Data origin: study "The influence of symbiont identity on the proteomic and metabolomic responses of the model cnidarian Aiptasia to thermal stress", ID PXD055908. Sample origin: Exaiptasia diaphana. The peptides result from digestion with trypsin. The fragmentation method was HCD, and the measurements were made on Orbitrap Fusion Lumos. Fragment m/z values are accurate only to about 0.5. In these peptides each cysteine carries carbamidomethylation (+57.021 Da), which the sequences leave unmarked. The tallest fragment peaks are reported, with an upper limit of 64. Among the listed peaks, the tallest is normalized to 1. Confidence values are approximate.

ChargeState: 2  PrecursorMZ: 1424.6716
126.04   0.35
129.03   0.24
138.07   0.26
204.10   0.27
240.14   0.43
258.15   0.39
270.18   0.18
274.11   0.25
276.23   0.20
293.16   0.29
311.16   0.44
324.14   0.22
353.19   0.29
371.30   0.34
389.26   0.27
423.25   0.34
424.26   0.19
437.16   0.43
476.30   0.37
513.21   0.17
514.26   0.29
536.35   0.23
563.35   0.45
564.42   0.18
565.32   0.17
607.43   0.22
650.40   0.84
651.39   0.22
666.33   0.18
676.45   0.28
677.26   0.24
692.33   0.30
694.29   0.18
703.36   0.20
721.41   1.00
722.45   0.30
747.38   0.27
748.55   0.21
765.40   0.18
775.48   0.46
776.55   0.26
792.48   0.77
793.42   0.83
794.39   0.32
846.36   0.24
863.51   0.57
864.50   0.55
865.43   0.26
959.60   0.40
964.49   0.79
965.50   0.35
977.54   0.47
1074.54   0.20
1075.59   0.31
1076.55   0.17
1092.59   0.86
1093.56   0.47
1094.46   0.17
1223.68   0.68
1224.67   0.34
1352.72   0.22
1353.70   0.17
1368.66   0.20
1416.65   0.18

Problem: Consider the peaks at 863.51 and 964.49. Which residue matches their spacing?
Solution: They sit 100.98 apart, and that matches threonine (T) (residue mass 101.05).

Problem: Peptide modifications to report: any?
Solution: No, there is none to report.

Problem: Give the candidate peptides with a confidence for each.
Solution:
- EKLCYVALDFEQEMQTAAASSSLEK	confident, 99%

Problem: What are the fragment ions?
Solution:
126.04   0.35 n/a
129.03   0.24 n/a
138.07   0.26 n/a
204.10   0.27 n/a
240.14   0.43 b2-H2O
258.15   0.39 b2
270.18   0.18 n/a
274.11   0.25 n/a
276.23   0.20 y2
293.16   0.29 n/a
311.16   0.44 n/a
324.14   0.22 n/a
353.19   0.29 b3-H2O
371.30   0.34 b3
389.26   0.27 y3
423.25   0.34 n/a
424.26   0.19 n/a
437.16   0.43 n/a
476.30   0.37 y4
513.21   0.17 b4-H2O
514.26   0.29 b4-NH3
536.35   0.23 n/a
563.35   0.45 y5
564.42   0.18 y5 M+1
565.32   0.17 n/a
607.43   0.22 n/a
650.40   0.84 y6
651.39   0.22 y6 M+1
666.33   0.18 a5
676.45   0.28 b5-H2O
677.26   0.24 n/a
692.33   0.30 n/a
694.29   0.18 b5
703.36   0.20 y7-H2O
721.41   1.00 y7
722.45   0.30 y7 M+1
747.38   0.27 n/a
748.55   0.21 n/a
765.40   0.18 a6
775.48   0.46 n/a
776.55   0.26 n/a
792.48   0.77 y8
793.42   0.83 b6
794.39   0.32 b6 M+1
846.36   0.24 b7-H2O
863.51   0.57 y9
864.50   0.55 n/a
865.43   0.26 n/a
959.60   0.40 b8-H2O
964.49   0.79 y10
965.50   0.35 y10 M+1
977.54   0.47 b8
1074.54   0.20 b9-H2O or y11-H2O
1075.59   0.31 b9-NH3 or y11-NH3
1076.55   0.17 n/a
1092.59   0.86 y11 or b9
1093.56   0.47 n/a
1094.46   0.17 n/a
1223.68   0.68 y12
1224.67   0.34 y12 M+1
1352.72   0.22 y13
1353.70   0.17 y13 M+1
1368.66   0.20 b11
1416.65   0.18 n/a

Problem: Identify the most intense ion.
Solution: The ion at m/z 721.41 is y7, corresponding to the last 7 residues (ASSSLEK), charge 1+.

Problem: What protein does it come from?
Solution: Actin (A0A913Y8A7), residues 215 to 239.

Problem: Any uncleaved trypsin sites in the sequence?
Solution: 1 found, after K2.